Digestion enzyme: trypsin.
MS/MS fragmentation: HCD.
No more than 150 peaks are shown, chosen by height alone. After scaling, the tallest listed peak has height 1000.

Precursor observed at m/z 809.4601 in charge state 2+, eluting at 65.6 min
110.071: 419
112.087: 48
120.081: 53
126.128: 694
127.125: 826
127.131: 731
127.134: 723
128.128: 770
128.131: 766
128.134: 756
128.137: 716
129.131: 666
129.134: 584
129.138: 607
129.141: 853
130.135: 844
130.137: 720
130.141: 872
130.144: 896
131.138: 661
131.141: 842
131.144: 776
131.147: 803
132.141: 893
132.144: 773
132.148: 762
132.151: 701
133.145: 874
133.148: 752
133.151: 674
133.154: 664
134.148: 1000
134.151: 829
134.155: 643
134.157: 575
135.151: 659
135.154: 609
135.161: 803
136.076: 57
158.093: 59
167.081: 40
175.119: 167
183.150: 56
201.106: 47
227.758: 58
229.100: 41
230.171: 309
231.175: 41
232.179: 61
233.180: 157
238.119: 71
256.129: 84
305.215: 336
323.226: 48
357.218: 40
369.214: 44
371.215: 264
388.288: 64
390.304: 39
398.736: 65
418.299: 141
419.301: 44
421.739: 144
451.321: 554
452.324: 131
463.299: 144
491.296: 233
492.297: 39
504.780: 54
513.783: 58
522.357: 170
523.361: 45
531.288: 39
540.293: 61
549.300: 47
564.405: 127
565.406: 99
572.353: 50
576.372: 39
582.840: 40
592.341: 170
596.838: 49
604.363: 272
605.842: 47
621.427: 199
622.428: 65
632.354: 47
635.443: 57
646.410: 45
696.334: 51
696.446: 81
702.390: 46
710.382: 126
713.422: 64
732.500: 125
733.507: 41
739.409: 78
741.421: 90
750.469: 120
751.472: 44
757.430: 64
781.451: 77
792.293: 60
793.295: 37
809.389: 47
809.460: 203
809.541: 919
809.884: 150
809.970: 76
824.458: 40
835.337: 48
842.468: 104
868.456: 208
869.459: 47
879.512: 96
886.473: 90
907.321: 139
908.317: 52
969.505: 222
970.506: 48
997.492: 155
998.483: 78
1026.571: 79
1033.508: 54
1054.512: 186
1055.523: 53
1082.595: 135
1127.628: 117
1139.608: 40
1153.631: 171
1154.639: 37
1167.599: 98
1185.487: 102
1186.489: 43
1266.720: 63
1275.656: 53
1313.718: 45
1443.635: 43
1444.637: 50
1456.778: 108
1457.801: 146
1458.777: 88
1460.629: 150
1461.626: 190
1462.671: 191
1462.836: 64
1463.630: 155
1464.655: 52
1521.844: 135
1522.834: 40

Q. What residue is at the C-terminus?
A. Lysine, K.

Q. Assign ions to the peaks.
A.
- 134.148: reporter
- 130.144: reporter
- 132.141: reporter
- 133.145: reporter
- 130.141: reporter
- 129.141: reporter
- 130.135: reporter
- 131.141: reporter
- 134.151: reporter
- 127.125: reporter
- 131.147: reporter
- 135.161: reporter
- 131.144: reporter
- 132.144: reporter
- 128.128: reporter
- 128.131: reporter
- 132.148: reporter
- 128.134: reporter
- 133.148: reporter
- 127.131: reporter
- 127.134: reporter
- 130.137: reporter
- 128.137: reporter
- 132.151: reporter
- 126.128: reporter
- 133.151: reporter
- 129.131: reporter
- 133.154: reporter
- 131.138: reporter
- 135.151: reporter
- 134.155: reporter
- 135.154: reporter
- 129.138: reporter
- 129.134: reporter
- 134.157: reporter
- 451.321: y1
- 305.215: whole tag
- 491.296: b1
- 969.505: a5
- 868.456: b4
- 809.460: precursor^2
- 621.427: y3
- 1054.512: b6
- 592.341: b2
- 997.492: b5
- 463.299: a1
- 452.324: y1 isotope
- 564.405: y2
- 750.469: y4
- 1127.628: y7
- 1167.599: b7
- 879.512: y5
- 1026.571: y6
- 739.409: b3
- 622.428: y3 isotope
- 1055.523: b6 isotope
- 120.081: Imm-F
- 970.506: a5 isotope
- 869.459: b4 isotope
- 751.472: y4 isotope
- 1139.608: a7
- 492.297: b1 isotope

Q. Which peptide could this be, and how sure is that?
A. [TMTpro]-WTFEEGIK[TMTpro]
Probability correct: 0.99